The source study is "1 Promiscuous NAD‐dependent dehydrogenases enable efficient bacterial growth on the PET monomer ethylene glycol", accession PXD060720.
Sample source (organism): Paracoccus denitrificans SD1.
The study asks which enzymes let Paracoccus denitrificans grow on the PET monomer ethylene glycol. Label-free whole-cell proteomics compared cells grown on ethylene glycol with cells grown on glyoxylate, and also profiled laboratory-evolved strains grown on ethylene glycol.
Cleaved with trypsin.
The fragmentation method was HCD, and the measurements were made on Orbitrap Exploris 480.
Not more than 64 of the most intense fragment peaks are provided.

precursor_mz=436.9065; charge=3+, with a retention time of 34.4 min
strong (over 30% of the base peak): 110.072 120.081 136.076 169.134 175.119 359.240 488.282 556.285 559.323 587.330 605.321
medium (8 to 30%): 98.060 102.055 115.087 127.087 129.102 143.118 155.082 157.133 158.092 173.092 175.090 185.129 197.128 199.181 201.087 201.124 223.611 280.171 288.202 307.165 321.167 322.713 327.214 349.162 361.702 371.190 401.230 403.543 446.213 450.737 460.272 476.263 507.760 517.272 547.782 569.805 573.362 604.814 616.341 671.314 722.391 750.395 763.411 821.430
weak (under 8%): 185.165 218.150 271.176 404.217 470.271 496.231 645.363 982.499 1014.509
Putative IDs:
1. VARPYYAEALR 99%
PTMs: none; Monoisotopic mass: 1307.6986 Da; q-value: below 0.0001; Protein match: 3-hydroxyacyl-CoA dehydrogenase (Pden_0197, A1AYG9); Position in protein: 196-206; Observed mass: 1307.698 Da; Order not shown by the fragments: P4-Y5
Ions assigned: 102.06: E immonium, 136.08: Y immonium, 143.12: a2, 157.13: internal-AL-CO, 158.09: y1-NH3, 173.09: internal-AE-CO, 175.12: y1, 185.13: internal-AL, 201.09: internal-AE, 271.18: y2-NH3, 288.20: y2, 327.21: b3, 359.24: y3, 470.27: y4-H2O, 488.28: y4, 559.32: y5, 569.81: y9++, 587.33: b5, 605.32: y10++, 750.40: b6, 821.43: b7, 982.50: y8